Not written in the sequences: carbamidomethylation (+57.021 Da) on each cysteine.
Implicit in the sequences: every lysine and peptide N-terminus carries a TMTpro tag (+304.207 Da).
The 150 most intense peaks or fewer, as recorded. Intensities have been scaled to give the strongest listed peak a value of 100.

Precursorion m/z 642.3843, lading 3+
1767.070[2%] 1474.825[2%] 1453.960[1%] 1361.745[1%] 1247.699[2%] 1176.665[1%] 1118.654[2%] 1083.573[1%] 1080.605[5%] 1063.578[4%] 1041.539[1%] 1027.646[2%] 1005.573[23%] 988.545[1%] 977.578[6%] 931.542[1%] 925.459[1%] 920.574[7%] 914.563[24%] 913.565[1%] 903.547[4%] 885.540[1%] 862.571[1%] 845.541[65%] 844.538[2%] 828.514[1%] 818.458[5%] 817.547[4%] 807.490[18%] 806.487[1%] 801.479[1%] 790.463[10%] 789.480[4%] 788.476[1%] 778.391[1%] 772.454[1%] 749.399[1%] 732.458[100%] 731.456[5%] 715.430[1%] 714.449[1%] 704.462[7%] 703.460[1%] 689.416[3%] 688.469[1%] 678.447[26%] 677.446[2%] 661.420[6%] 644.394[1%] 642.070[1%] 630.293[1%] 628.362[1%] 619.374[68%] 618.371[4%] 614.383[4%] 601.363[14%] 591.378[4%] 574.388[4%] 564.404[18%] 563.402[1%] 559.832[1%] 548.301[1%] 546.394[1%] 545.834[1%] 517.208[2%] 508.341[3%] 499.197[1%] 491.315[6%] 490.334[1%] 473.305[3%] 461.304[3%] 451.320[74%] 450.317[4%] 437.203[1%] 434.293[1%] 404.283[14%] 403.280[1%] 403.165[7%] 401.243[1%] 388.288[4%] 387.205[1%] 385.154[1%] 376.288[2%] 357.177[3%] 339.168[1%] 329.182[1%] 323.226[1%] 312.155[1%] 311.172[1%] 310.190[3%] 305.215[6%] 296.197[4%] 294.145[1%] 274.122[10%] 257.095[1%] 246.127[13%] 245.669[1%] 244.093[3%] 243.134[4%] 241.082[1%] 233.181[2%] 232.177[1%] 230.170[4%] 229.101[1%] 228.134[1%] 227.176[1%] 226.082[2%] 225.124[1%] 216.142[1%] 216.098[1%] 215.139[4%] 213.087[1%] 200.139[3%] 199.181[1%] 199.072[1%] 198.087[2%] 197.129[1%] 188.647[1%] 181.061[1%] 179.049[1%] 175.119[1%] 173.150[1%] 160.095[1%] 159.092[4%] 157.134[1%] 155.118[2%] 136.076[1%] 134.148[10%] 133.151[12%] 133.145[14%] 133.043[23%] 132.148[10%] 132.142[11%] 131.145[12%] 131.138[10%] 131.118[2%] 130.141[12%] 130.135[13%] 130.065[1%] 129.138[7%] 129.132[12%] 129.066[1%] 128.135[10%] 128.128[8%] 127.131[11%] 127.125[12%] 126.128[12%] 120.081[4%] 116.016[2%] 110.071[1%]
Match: VSQLLCLENIK 99%
Mods: only the fixed ones | Formula: C73[13C]14H151N17[15N]4O24S | Calculated mass: 1924.1313 Da | Intensity explained: 85% | Bond coverage: 10 of 10 | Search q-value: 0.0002 | Organism: Rattus norvegicus | Order not fixed by the main ion series: none
Peak identities: 732.458 b(4)+, 451.320 y(1)+, 619.374 b(3)+, 845.541 b(5)+, 678.447 y(3)+, 133.043 imm C(cam), 1005.573 b(6)+, 564.404 y(2)+, 807.490 y(4)+, 404.283 b(1)+, 133.145 reporter, 601.363 b(3)-H2O+, 246.127 internal LC-CO, 130.135 reporter, 129.132 reporter, 127.125 reporter, 126.128 reporter, 130.141 reporter, 133.151 reporter, 131.145 reporter, 127.131 reporter, 132.142 reporter, 274.122 internal LC, 131.138 reporter, 132.148 reporter, 128.135 reporter, 134.148 reporter, 790.463 y(4)-NH3+, 128.128 reporter, 920.574 y(5)+, 129.138 reporter, 403.165 internal CLE, 704.462 a(4)+, 977.578 a(6)+, 305.215 cleaved tag, 491.315 b(2)+, 661.420 y(3)-NH3+, 1080.605 y(6)+, 243.134 internal LE, 789.480 y(4)-H2O+, 903.547 y(5)-NH3+, 215.139 internal LE-CO, 1063.578 y(6)-NH3+, 591.378 a(3)+, 817.547 a(5)+, 200.139 internal NI-CO, 357.177 internal LEN, 473.305 b(2)-H2O+, 244.093 internal EN, 376.288 a(1)+, 1247.699 b(8)+, 1118.654 b(7)+, 198.087 internal SQ-H2O, 1474.825 b(10)+, 517.208 internal CLEN, 226.082 internal EN-H2O, 387.205 internal LLC, 715.430 b(4)-NH3+, 828.514 b(5)-NH3+, 216.098 internal SQ, 1361.745 b(9)+, 228.134 internal NI, 339.168 internal LEN-H2O, 714.449 b(4)-H2O+, 546.394 y(2)-H2O+, 199.181 internal LL-CO, 311.172 internal SQL-H2O, 225.124 internal LE-H2O, 988.545 b(6)-NH3+, 434.293 y(1)-NH3+, 227.176 internal LL, 385.154 internal CLE-H2O, 1176.665 y(7)-NH3+, 329.182 internal SQL, 216.142 internal LE-CO iso1

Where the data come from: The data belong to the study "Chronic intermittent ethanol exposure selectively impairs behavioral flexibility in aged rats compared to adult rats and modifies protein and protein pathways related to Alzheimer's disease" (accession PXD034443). Sample species: Rattus norvegicus. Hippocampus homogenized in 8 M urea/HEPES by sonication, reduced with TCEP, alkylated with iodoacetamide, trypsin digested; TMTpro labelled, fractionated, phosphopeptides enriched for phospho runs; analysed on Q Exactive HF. Sample conditions: material: hippocampus; time: young adult (8 weeks old at start); tmt mix: ethanol gavage and water gavage rats; fraction: 16. Protein cleavage by trypsin. Run on Q Exactive HF.